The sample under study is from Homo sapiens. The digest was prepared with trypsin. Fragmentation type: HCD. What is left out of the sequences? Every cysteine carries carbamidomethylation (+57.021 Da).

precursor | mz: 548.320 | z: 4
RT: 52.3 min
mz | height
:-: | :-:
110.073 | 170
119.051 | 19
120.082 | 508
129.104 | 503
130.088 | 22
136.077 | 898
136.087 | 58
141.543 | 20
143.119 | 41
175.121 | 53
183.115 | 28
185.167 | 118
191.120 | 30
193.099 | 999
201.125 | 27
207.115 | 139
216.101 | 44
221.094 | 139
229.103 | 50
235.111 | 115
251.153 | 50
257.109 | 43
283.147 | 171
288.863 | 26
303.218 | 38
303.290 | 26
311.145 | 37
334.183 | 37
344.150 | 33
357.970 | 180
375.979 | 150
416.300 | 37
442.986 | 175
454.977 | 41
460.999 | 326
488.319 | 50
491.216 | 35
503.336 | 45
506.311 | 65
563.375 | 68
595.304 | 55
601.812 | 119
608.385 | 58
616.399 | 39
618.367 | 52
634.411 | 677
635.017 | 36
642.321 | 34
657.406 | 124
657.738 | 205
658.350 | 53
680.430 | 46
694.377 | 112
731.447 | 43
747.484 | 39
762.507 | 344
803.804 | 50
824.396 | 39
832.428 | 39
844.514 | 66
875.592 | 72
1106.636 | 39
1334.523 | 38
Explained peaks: 303.218 y2+ +RK, 416.300 y3+ +L, 563.375 y4+ +F, 634.411 y5+ +A, 762.507 y6+ +K, 875.592 y7+ +I, 680.430 y12++, 608.385 y16+++, 657.406 y17+++ +F, 221.094 b2+ +GY, 595.304 b5+ +FAR, 694.377 b6+ +V, 601.812 b11++, 658.350 b12++ +L, 129.104 y1-H2O+, 130.088 y1-NH3+, 193.099 a2+, 216.101 internal SQ, 283.147 internal YF-CO, 311.145 internal YF, 110.073 immonium H, 120.082 immonium F, 136.077 immonium Y, 657.738 y17+++ 13C
Putative IDs: {"GYFARVHGVSQLIKAFLRK": "90%"}
Modified residues: none
Chemical formula: C103H164N30O23
Explained intensity: 69%
Bonds covered: 12 of 18
Protein: Leucine carboxyl methyltransferase 1 (LCMT1, Q9UIC8)
Observed mass: 2189.251 Da